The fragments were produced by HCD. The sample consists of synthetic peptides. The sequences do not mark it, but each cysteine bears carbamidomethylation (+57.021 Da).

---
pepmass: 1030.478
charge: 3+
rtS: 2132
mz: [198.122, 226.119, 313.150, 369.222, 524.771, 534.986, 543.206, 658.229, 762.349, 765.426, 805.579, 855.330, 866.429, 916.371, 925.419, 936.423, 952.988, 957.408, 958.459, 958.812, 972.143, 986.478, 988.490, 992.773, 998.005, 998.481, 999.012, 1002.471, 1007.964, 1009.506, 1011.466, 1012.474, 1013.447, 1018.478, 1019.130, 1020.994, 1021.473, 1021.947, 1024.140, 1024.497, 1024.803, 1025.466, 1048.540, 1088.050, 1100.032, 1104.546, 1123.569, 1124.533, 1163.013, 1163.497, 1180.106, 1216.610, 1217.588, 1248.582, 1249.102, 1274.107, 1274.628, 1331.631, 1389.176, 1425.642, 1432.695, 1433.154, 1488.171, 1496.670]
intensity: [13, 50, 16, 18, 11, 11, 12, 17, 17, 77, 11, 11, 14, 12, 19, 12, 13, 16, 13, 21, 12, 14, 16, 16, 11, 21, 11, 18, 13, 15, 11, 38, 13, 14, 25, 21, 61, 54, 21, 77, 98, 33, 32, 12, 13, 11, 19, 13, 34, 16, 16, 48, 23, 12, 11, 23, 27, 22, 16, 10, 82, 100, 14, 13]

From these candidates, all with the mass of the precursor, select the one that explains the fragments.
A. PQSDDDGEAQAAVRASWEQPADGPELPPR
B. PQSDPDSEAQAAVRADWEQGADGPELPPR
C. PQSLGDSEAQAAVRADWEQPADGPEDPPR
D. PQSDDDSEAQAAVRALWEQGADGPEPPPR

Chosen: A (PQSDDDGEAQAAVRASWEQPADGPELPPR). Matches (b and y ions) = 18 for A, 8 for B, 5 for C and 9 for D.

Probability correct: 0.99
Marked peaks: 198.122 is a2; 226.119 is b2; 313.150 is b3; 369.222 is y3; 524.771 is y10++; 543.206 is b5; 658.229 is b6; 765.426 is y7; 952.988 is y17++; 957.408 is b18++; 988.490 is y18++; 1024.803 is parent-NH3+++; 1048.540 is y10; 1088.050 is y20++; 1123.569 is y21++; 1163.013 is b22++; 1216.610 is y23++; 1274.107 is y24++; 1331.631 is y25++; 1488.171 is y28-NH3++; 1496.670 is y28++